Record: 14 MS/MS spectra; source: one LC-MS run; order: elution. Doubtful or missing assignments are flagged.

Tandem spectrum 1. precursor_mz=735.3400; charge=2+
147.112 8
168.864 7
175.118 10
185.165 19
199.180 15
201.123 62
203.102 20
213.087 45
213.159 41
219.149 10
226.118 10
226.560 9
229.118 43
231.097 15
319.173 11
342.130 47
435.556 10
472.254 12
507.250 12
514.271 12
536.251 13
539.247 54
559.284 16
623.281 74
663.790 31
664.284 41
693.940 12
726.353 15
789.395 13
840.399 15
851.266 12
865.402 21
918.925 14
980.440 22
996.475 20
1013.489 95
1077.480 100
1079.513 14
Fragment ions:
mz,ion
147.112,y1 +K
536.251,y5
623.281,y6 +S
865.402,y8 +EI
980.440,y9 +D
1077.480,y10 +P
539.247,y10^2+
229.118,b2 +DL
472.254,y5-CH4SO
559.284,y6-CH4SO
1013.489,y10-CH4SO
507.250,y10-CH4SO^2+
201.123,a2
342.130,internal-PDE
Potential peptides:
1) DLYPDEISGGM(ox)QK isolated at M+1 | 99%
Backbone bonds with an ion: 7 of 12

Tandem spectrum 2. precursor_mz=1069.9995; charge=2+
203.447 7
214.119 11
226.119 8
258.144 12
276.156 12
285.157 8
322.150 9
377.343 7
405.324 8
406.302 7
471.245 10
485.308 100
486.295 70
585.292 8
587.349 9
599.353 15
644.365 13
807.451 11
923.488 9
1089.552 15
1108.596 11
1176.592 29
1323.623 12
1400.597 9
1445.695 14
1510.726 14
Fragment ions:
mz,ion
276.156,y2 +EK
486.295,y4 +PI
587.349,y5 +T
644.365,y6 +G
1089.552,y10
1176.592,y11 +S
1323.623,y12 +M(ox)
214.119,b2 +VN
285.157,b3 +A
258.144,y2-H2O
226.119,internal-PQ
Potential peptides:
1) VNAENTWM(ox)SGPQYGTPIEK isolated at M+1 | 98%
Backbone bonds with an ion: 9 of 18

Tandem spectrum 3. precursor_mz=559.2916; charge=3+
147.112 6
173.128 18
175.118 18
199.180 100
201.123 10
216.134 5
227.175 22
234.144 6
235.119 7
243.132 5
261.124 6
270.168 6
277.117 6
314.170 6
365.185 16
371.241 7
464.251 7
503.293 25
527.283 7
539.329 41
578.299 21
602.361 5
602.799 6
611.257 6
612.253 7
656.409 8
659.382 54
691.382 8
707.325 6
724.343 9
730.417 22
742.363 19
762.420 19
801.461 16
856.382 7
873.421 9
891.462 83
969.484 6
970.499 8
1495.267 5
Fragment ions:
mz,ion
175.118,y1 +R
503.293,y4 +TQV
602.361,y5 +V
659.382,y6 +G
730.417,y7 +A
801.461,y8 +A
611.257,b5-H2O
724.343,b6-H2O
Potential peptides:
1) QHTFDLMAAGVTQVR isolated at M+2 | 90%
Backbone bonds with an ion: 6 of 14

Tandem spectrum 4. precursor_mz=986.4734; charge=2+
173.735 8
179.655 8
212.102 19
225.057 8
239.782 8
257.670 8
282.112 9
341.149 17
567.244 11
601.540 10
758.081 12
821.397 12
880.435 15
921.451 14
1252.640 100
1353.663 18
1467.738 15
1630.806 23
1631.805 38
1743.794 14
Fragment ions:
mz,ion
1252.640,y10
1467.738,y12 +NT
1630.806,y13 +Y
880.435,y14^2+ +E
212.102,b2 +NP
341.149,b3 +E
1631.805,y13 isotope
Potential peptides:
1) NPEYNTPYLAHYYIGR isolated at M+1 | 90%
Backbone bonds with an ion: 4 of 15

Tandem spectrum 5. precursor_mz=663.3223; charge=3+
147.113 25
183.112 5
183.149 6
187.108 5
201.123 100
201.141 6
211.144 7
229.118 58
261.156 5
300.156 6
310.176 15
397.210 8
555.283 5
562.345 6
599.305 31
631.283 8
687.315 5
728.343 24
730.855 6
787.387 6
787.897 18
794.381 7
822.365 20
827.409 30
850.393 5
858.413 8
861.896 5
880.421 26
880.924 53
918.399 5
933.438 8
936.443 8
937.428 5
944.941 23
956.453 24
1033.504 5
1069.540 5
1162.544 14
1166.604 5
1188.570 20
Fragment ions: no assignments
Potential peptides: none found

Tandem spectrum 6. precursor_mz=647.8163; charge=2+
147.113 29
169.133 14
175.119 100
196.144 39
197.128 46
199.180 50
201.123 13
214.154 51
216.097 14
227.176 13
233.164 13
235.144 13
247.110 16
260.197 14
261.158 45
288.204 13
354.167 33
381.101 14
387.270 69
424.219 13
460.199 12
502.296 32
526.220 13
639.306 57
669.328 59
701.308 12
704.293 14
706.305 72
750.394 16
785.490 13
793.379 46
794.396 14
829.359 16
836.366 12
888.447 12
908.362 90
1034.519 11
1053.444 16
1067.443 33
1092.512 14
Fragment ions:
mz,ion
175.119,y1 +R
288.204,y2 +L
387.270,y3 +V
502.296,y4 +D
785.490,y7 +ALV
381.101,b3 +NED(na)
908.362,b8
1034.519,y9-NH3
216.097,a2
639.306,parent-NH3^2+
Potential peptides:
1) NEDEALVDVLR and a sodium ion in place of a proton (+21.982 Da), position not fixed by the fragments | 90%

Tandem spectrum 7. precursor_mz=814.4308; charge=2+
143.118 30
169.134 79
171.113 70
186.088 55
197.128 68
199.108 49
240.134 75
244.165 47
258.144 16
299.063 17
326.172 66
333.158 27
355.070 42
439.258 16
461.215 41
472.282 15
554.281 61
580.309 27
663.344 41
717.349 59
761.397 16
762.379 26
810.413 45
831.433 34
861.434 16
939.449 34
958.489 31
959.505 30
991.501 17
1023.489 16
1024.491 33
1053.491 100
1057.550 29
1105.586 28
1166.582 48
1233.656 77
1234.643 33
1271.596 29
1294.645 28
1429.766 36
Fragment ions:
mz,ion
244.165,y2 +KP
472.282,y4 +VE
991.501,y8
1233.656,y10 +EL
1429.766,y12 +PV
199.108,b2 +PT
171.113,a2
Potential peptides:
1) PTPVELDYIQVEKP | 65%
2) something unlisted | 35%

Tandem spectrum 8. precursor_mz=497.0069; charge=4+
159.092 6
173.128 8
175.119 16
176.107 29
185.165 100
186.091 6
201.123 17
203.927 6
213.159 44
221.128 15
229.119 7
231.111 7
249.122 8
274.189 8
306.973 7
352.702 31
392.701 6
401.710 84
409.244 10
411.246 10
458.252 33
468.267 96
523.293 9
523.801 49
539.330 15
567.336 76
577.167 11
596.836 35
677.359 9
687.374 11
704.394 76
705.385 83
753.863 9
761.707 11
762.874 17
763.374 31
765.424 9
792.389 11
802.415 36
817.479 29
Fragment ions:
mz,ion
175.119,y1 +R
274.189,y2 +V
411.246,y3 +H
468.267,y4 +G
567.336,y5 +V
704.394,y6 +H
352.702,y6^2+
817.479,y7 +L
409.244,y7^2+
523.293,y9^2+ +DL
596.836,y10^2+ +F
762.874,y13^2+ +N(deam)GC(cam)
213.159,b2 +IV
687.374,y6-NH3
753.863,y13-H2O^2+
185.165,a2
201.123,internal-DL-CO
221.128,internal-FT-CO
229.119,internal-DL
231.111,internal-FT-H2O
249.122,internal-FT
763.374,y13^2+ isotope
Potential peptides:
1) IVFTN(deam)GC(cam)FDLLHVGHVR | 90%
Error: -0.2 ppm | Backbone bonds with an ion: 11 of 16

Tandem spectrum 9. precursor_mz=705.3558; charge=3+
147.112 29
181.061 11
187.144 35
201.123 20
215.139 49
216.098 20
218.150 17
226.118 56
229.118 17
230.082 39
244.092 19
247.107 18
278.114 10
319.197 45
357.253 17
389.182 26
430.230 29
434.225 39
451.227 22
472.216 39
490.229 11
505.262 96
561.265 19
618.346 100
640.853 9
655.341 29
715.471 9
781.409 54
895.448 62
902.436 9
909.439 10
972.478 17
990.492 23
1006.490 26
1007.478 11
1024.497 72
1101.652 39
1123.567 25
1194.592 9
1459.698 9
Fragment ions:
mz,ion
147.112,y1 +K
218.150,y2 +A
319.197,y3 +T
434.225,y4 +D
505.262,y5 +A
618.346,y6 +I
781.409,y7 +Y
895.448,y8 +N
1024.497,y9 +E
1123.567,y10 +V
1194.592,y11 +A
215.139,b2 +IT
430.230,b4 +SQ
655.341,b6 +PQ
990.492,b9 +YTA
201.123,y2-NH3
1006.490,y9-H2O
1007.478,y9-NH3
972.478,b9-H2O
187.144,a2
216.098,internal-SQ
226.118,internal-QP
229.118,internal-VE
244.092,internal-EN
278.114,internal-NY
389.182,internal-PQY
490.229,internal-PQYT
561.265,internal-PQYTA
Potential peptides:
1) ITSQPQYTAVENYIADTAK isolated at M+1 | 99%
Backbone bonds with an ion: 14 of 18

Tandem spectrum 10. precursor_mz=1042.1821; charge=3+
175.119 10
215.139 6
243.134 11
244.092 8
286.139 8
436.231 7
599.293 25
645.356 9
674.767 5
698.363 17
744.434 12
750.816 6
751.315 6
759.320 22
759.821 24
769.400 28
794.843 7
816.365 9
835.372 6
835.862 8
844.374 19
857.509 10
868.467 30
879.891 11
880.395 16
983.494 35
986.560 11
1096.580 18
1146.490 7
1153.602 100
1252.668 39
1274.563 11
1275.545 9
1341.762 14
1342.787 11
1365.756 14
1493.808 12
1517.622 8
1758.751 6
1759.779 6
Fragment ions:
mz,ion
175.119,y1 +R
436.231,y3 +NF
599.293,y4 +Y
698.363,y5 +V
769.400,y6 +A
868.467,y7 +V
983.494,y8 +D
1096.580,y9 +L
1153.602,y10 +G
1252.668,y11 +V
1365.756,y12 +L
1493.808,y14 +GA
1146.490,b10
1517.622,b14
759.320,b14^2+
844.374,b16^2+ +LG
879.891,b17^2+ +A
835.372,b16-H2O^2+
835.862,b16-NH3^2+
244.092,internal-QD
286.139,internal-DLG
759.821,b14^2+ isotope
880.395,b17^2+ isotope
Potential peptides:
1) AVQM(ox)EFHGTEGAQDLGALVGLDVAVYNFR isolated at M+1 | 98%
Backbone bonds with an ion: 15 of 28

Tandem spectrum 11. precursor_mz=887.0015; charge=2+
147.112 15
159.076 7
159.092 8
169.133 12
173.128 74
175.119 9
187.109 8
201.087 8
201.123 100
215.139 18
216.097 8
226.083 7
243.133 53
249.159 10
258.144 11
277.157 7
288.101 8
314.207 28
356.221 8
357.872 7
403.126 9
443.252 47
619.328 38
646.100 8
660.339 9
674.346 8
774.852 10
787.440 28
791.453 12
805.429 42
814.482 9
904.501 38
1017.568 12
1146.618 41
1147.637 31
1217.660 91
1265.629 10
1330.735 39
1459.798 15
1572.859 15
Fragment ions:
mz,ion
147.112,y1 +K
619.328,y5
805.429,y6 +K(cm)
904.501,y7 +V
1017.568,y8 +L
1146.618,y9 +E
1217.660,y10 +A
1330.735,y11 +I
1459.798,y12 +E
1572.859,y13 +L
201.123,b2 +TV
314.207,b3 +L
443.252,b4 +E
258.144,y2-H2O
173.128,a2
201.087,internal-AE
215.139,internal-TL
243.133,internal-LE
Potential peptides:
1) TVLEIAELVK(cm)TLEEK | 75%
2) something unlisted | 25%

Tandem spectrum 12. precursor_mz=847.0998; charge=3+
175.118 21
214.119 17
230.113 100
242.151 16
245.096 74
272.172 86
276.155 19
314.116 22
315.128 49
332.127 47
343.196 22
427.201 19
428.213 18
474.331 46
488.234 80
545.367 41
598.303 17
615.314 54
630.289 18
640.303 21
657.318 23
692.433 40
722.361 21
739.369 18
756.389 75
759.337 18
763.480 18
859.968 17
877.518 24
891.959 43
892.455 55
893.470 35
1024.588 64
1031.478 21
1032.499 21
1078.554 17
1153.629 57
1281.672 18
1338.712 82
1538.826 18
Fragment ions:
mz,ion
474.331,y4
545.367,y5 +A
692.433,y6 +F
763.480,y7 +A
877.518,y8 +N
1024.588,y9 +F
1153.629,y10 +E
1281.672,y11 +Q
1338.712,y12 +G
1538.826,y14 +SL
891.959,y16^2+ +PM(ox)
230.113,b2 +TQ
343.196,b3 +L
657.318,b6 +QDA
756.389,b7 +V
640.303,b6-NH3
739.369,b7-NH3
242.151,internal-QL
245.096,internal-PM(ox)
314.116,internal-PM(ox)S-H2O
315.128,internal-QDA
332.127,internal-PM(ox)S
428.213,internal-LQDA
630.289,internal-PM(ox)SLGQ
892.455,y16^2+ isotope
Potential peptides:
1) TQLQDAVPM(ox)SLGQEFNAFATLLK isolated at M+1 | 98%
Backbone bonds with an ion: 14 of 22

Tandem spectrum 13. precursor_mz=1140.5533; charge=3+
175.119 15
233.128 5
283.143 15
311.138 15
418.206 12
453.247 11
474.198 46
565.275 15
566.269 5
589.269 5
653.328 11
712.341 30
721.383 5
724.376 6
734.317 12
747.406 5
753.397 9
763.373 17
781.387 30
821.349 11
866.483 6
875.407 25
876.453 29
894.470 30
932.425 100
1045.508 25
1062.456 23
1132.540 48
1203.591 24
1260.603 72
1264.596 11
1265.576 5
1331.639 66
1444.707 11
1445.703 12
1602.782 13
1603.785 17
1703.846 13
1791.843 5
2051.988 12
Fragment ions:
mz,ion
175.119,y1 +R
418.206,y3 +NE
565.275,y4 +F
283.143,y4^2+
712.341,y5 +F
875.407,y6 +Y
932.425,y7 +G
1045.508,y8 +L
1132.540,y9 +S
1203.591,y10 +A
1260.603,y11 +G
1331.639,y12 +A
1444.707,y13 +I
1602.782,y15 +GT
1703.846,y16 +T
311.138,b2 +FY
653.328,b6
724.376,b7 +A
781.387,b8 +G
894.470,b9 +I
763.373,b8-H2O
876.453,b9-H2O
753.397,a8
866.483,a9
474.198,internal-PFND
734.317,internal-PFNDPY
1445.703,y13 isotope
1603.785,y15 isotope
Potential peptides:
1) FYLTGAAGIPFNDPYSTGTIAGASLGYFFNER isolated at M+2 | 95%
Backbone bonds with an ion: 19 of 31

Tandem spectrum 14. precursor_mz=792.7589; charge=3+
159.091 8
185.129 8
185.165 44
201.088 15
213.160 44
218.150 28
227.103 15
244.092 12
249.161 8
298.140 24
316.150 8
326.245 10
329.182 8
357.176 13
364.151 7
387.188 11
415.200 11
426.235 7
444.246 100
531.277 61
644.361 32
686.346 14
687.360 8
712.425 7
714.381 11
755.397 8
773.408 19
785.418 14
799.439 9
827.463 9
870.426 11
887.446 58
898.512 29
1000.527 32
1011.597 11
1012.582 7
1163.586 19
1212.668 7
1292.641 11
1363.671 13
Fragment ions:
mz,ion
218.150,y2 +AK
444.246,y4 +PE
531.277,y5 +S
644.361,y6 +L
773.408,y7 +E
887.446,y8 +N
1000.527,y9 +L
1163.586,y10 +Y
1292.641,y11 +E
1363.671,y12 +A
213.160,b2 +IV
326.245,b3 +L
714.381,b6 +WDS
827.463,b7 +L
898.512,b8 +A
1011.597,b9 +I
329.182,y3-H2O
426.235,y4-H2O
755.397,y7-H2O
870.426,y8-NH3
185.165,a2
185.129,internal-LA
201.088,internal-AE
227.103,internal-PE
244.092,internal-NE
298.140,internal-PEA
316.150,internal-DSL
357.176,internal-LNE
364.151,internal-AEY
387.188,internal-DSLA
415.200,internal-LWD
159.091,immonium W
Potential peptides:
1) IVLWDSLAIAEYLNELSPEAK isolated at M+2 | 99%
Backbone bonds with an ion: 15 of 20

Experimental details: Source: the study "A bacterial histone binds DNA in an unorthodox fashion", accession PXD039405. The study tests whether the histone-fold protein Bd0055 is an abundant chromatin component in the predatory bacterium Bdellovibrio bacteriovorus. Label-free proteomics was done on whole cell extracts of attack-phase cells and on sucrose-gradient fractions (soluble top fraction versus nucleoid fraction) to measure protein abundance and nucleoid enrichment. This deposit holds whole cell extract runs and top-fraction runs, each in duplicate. Sample conditions: organism: Bdellovibrio bacteriovorus; material: cells; extract: whole cell extract; method: Q Exactive, HCD, 120 min gradient. Protein digestion was performed with trypsin. Fragmented by HCD.